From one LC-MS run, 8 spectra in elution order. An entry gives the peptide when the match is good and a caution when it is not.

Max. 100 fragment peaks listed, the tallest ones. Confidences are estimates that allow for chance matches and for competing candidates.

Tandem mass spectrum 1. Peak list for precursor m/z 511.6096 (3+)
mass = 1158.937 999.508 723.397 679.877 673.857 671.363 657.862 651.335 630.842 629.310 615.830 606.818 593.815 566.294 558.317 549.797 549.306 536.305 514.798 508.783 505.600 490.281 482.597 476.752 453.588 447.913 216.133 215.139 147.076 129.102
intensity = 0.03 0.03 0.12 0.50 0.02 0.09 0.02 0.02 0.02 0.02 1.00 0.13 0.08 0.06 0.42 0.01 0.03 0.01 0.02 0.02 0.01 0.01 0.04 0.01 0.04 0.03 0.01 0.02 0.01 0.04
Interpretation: SSKVATGSDIGQARR (confidence 0.85)
Identified fragments:
* 147.076 = a2
* 216.133 = int. SK
* 453.588 = y13³⁺
* 482.597 = y14³⁺
* 505.600 = parent-H2O³⁺
* 566.294 = b12²⁺
* 606.818 = y12-H2O²⁺
* 615.830 = y12²⁺
* 671.363 = y13-NH3²⁺
* 679.877 = y13²⁺
* 723.397 = y14²⁺

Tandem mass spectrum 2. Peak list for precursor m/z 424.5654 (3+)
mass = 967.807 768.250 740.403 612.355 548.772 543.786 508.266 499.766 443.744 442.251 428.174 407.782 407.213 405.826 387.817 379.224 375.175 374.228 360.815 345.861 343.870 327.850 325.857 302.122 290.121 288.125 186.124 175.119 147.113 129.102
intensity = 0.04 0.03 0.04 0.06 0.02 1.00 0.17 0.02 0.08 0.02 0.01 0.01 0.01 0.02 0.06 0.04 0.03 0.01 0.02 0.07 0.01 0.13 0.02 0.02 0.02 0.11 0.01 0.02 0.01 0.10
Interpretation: GKAEEQAVRQR (confidence 0.98)
Identified fragments:
* 175.119 = y1
* 186.124 = b2
* 379.224 = y6²⁺
* 407.213 = b8²⁺
* 442.251 = y3-NH3
* 443.744 = y7²⁺
* 508.266 = y8²⁺
* 543.786 = y9²⁺
* 612.355 = y5-NH3

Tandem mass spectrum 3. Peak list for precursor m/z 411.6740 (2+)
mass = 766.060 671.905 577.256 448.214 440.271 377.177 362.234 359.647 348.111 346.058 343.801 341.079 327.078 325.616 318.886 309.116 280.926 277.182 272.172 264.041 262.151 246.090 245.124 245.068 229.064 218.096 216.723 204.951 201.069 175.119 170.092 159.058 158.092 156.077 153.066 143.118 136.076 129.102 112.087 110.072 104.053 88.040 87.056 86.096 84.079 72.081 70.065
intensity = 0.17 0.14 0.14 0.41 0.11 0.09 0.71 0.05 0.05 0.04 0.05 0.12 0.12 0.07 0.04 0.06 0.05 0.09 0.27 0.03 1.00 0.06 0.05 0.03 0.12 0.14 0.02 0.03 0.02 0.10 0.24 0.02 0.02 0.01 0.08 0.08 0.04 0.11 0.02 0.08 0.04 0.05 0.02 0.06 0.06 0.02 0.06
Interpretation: NMEADSR (confidence 0.90)
Identified fragments:
* 87.056 = a1
* 88.040 = imm. D
* 104.053 = imm. M
* 112.087 = imm. R-NH3
* 158.092 = y1-NH3
* 175.119 = y1
* 218.096 = a2
* 229.064 = b2-NH3
* 245.124 = y2-NH3
* 246.090 = b2
* 262.151 = y2
* 377.177 = y3
* 448.214 = y4
* 577.256 = y5

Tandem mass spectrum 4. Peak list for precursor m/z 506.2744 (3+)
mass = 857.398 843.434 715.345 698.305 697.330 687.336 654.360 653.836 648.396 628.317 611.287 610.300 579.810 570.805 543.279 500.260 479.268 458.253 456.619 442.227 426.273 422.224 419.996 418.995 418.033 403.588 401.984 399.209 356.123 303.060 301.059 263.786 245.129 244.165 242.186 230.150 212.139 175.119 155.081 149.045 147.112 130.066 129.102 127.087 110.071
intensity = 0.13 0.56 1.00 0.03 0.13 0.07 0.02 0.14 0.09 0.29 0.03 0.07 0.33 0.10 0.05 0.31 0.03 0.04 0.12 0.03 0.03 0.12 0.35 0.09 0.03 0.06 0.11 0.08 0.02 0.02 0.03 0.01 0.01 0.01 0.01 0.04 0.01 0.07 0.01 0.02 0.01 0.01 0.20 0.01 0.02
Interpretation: [Acetyl]-STKTTIKSQTSHR (confidence 0.98)
Identified fragments:
* 110.071 = imm. H
* 175.119 = y1
* 212.139 = int. TK-H2O
* 230.150 = int. TK
* 242.186 = int. IK
* 399.209 = y3
* 422.224 = y7²⁺
* 442.227 = b4-H2O
* 500.260 = y4
* 543.279 = b5-H2O
* 570.805 = y10-H2O²⁺
* 579.810 = y10²⁺
* 610.300 = y5-H2O
* 611.287 = y5-NH3
* 628.317 = y5
* 697.330 = y6-H2O
* 715.345 = y6
* 843.434 = y7

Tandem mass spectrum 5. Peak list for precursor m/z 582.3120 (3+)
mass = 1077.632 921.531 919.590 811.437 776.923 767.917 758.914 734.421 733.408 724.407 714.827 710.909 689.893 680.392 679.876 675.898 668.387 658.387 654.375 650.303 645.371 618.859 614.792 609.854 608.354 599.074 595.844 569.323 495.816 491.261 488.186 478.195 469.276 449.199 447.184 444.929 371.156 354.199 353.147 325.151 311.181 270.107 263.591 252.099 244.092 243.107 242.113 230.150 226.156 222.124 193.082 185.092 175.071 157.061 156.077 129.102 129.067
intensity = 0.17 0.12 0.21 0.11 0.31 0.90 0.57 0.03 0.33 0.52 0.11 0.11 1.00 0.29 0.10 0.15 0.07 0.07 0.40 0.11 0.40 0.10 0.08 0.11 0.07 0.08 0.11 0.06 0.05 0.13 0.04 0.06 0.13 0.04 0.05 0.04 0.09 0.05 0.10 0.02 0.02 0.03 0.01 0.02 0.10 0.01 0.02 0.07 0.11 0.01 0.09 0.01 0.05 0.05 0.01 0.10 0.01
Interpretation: EGTTPKPKRAAVAASSSS (confidence 0.85)
Identified fragments:
* 175.071 = y2-H2O
* 193.082 = y2
* 226.156 = int. PK
* 270.107 = b3-H2O
* 371.156 = b4-H2O
* 569.323 = b11²⁺
* 609.854 = b12-H2O²⁺
* 618.859 = b12²⁺
* 645.371 = b13-H2O²⁺
* 654.375 = b13²⁺
* 689.893 = b14²⁺
* 724.407 = b15-H2O²⁺
* 733.408 = b15²⁺
* 767.917 = b16-H2O²⁺
* 776.923 = b16²⁺
* 811.437 = b17-H2O²⁺

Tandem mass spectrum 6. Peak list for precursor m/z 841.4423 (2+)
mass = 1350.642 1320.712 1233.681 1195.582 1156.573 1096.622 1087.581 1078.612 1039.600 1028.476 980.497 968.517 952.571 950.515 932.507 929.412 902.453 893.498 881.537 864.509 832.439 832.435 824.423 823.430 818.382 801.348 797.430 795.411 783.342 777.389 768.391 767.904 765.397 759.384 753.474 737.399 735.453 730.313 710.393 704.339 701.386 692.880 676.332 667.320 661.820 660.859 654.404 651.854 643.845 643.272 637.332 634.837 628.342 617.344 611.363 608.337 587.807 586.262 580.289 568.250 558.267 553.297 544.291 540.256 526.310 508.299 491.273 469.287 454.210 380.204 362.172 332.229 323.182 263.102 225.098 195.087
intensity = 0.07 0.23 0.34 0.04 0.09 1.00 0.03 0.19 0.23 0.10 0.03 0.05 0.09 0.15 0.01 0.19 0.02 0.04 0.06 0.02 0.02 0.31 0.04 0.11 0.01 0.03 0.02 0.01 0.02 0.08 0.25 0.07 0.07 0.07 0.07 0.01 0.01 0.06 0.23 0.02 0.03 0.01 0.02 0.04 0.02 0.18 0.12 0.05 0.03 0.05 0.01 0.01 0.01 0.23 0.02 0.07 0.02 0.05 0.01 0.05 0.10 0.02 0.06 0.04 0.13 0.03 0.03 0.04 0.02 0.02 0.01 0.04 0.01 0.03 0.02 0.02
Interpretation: no reliable match

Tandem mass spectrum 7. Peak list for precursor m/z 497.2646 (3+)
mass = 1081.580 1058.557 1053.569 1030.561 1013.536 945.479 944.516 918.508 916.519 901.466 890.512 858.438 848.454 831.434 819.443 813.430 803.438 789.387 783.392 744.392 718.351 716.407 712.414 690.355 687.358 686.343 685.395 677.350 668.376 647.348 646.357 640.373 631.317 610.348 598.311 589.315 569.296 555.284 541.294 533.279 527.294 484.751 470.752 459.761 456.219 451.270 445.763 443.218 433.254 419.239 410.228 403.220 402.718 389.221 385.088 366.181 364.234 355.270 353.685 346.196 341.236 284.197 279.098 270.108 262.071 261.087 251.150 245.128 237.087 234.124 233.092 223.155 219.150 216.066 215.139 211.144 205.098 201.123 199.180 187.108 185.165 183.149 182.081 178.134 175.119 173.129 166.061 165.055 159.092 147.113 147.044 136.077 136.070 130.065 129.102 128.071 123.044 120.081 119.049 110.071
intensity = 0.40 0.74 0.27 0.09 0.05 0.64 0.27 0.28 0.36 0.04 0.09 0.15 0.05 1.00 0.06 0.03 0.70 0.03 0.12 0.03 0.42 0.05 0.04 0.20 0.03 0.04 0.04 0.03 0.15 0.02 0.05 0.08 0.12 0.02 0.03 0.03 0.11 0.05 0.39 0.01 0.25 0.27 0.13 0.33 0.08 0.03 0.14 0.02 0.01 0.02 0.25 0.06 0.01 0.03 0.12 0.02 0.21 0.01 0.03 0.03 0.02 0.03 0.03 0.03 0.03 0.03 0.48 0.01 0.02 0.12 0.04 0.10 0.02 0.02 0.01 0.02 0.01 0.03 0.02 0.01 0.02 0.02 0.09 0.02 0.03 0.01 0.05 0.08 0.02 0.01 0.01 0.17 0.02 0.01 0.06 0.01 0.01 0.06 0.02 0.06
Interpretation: unassigned

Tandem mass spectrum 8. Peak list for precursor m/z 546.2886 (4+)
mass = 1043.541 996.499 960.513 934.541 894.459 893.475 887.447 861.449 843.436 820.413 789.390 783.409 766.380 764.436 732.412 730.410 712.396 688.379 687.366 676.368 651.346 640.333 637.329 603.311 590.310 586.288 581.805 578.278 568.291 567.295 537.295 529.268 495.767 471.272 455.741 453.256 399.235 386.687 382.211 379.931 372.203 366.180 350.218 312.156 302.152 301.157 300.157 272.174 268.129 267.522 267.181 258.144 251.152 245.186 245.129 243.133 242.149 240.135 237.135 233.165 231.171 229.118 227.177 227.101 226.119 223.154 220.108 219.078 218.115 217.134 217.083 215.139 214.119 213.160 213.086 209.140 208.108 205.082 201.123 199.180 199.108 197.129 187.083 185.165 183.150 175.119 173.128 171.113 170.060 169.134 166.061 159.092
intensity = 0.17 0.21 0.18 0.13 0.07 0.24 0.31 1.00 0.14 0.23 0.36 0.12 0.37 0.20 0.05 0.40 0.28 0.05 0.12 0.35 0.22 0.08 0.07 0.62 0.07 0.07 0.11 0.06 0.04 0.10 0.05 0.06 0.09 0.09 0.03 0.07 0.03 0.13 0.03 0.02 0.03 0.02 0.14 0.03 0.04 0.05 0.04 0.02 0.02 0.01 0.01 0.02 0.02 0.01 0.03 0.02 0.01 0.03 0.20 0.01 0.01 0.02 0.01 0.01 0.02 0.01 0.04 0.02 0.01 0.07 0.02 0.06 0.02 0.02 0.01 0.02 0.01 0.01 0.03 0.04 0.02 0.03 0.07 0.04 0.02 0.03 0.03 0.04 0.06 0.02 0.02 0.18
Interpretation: unidentified

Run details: Taxon: Mus musculus. Dentaries cleaned, crushed, HCl-demineralised; pellet resuspended in ammonium bicarbonate/DTT/urea, trypsin digested; nano-LC C18 120 min gradient on Q Exactive, DDA top-10, label-free spectral counting. Recorded for this sample: strain: CBB6F1; material: mandible (dentary); genotype: wild type; treatment: post-mortem at 21 °C; time: 24 h post-mortem. Cleavage enzyme: trypsin. What were the spectra measured on? Q Exactive.